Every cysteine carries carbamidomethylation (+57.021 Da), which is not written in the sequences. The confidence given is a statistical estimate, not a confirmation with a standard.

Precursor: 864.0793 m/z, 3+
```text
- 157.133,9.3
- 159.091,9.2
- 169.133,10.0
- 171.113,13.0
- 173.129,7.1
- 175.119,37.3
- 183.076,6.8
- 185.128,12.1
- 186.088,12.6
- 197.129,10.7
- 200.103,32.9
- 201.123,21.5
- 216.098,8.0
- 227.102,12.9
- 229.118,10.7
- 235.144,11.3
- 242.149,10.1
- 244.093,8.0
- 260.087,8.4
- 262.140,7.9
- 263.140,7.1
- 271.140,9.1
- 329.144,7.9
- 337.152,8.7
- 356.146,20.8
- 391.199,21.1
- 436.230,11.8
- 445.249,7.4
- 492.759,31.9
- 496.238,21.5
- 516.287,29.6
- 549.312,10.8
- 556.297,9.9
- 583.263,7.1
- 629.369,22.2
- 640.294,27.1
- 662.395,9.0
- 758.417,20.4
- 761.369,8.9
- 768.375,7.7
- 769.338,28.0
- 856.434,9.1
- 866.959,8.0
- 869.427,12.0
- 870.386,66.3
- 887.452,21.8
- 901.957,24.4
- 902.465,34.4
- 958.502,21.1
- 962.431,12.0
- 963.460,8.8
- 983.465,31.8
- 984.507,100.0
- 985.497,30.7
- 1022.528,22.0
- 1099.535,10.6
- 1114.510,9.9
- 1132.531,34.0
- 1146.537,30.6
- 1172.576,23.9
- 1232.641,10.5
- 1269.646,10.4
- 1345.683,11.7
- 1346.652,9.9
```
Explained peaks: {"262.14": "y2", "496.24": "y4", "640.29": "y6", "769.34": "y7", "870.39": "y8", "983.47": "y9", "1146.54": "y10", "263.14": "b2", "391.20": "b3", "962.43": "b9", "1132.53": "b11", "1114.51": "b11-H2O", "235.14": "a2", "242.15": "internal GLA", "329.14": "internal QEA"}
Candidates:
  VYQGQEAADLGLAQYITEGSSFDK: secure
Mods: none; Calculated mass: 2589.2235 Da; Intensity explained: 29%; Bond coverage: 11 of 23; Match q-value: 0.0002; From protein: Methylthioacryloyl-CoA hydratase (dmdD, Q5LLW6); Protein positions: 174-197; Species: Ruegeria pomeroyi; Measured neutral mass: 2589.216 Da
Likely co-fragmented peptide: GGALHLLEYSVEEHPVALQLGGSDPEELAQAAR (4+), giving y1 175.12, b3 186.09, b5 436.23, y5 516.29, b6 549.31, b7 662.40, y7 758.42, y9 984.51, y10 1099.54, b12 1269.65

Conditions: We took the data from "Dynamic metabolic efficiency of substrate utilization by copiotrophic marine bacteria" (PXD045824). Species listed for the study: Alteromonas macleodii and Ruegeria pomeroyi DSS-3. Sample conditions: strain: DSS-3; material: cells; medium: acetate. Digestion protease: trypsin. MS used: Orbitrap Fusion.